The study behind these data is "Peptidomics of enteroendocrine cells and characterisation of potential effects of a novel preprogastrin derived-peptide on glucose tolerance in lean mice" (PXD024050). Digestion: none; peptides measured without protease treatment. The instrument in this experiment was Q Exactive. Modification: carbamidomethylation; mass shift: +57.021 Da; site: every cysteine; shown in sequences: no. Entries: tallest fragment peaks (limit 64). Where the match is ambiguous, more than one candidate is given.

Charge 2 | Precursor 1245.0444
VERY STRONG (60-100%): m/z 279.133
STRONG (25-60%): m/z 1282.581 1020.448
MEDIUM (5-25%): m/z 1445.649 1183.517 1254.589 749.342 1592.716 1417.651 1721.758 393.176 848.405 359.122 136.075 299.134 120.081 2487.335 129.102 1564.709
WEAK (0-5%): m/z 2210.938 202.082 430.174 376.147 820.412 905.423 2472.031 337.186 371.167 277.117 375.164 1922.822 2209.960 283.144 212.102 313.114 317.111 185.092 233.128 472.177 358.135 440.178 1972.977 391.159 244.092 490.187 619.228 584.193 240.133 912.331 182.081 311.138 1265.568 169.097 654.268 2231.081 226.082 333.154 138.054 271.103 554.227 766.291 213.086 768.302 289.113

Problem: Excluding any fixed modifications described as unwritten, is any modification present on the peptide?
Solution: Yes. Modification entry: acetylation on the N-terminus.

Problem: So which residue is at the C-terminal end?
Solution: Y = tyrosine.

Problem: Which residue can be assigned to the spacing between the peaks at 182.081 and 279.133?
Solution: The residue matching the gap of 97.052 is proline (P), residue mass 97.053.

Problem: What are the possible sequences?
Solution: (+42.01)-AANMYRVGDYVYFENSSSNPY
Assignment confidence: 99%

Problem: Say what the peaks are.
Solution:
120.08 imm(F)
136.08 imm(Y)
182.08 y1+
185.09 b2+
202.08 NS internal
212.10 NP internal
226.08 EN-H2O internal
244.09 EN internal
271.10 NSS-H2O internal
277.12 FE internal
279.13 y2+
283.14 YF-CO internal
289.11 NSS internal
299.13 b3+
311.14 YF internal
375.16 y3-H2O+
376.15 y3-NH3+
391.16 FEN internal
393.18 y3+
430.17 b4+
440.18 YFE internal
554.23 YFEN internal
654.27 y6+
749.34 b6+
820.41 a7+
848.41 b7+
905.42 b8+
1020.45 b9+
1183.52 b10+
1254.59 a11+
1265.57 b11-NH3+
1282.58 b11+
1417.65 a12+
1445.65 b12+
1592.72 b13+
1721.76 b14+
1922.82 b16+
2210.94 b19+

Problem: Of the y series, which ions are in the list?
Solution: y1, y2, y3 and y6.

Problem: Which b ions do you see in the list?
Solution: b2, b3, b4, b6, b7, b8, b9, b10, b11, b12, b13, b14, b16 and b19.

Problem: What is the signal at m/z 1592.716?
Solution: m/z: 1592.716 | Ion: b13+ | Description: the first 13 residues (AANMYRVGDYVYF), charge 1+

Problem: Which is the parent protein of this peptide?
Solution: Metastasis-associated protein MTA1 (Mta1, Q8K4B0), residues 2 to 22 (other genes whose proteins hold it: 2).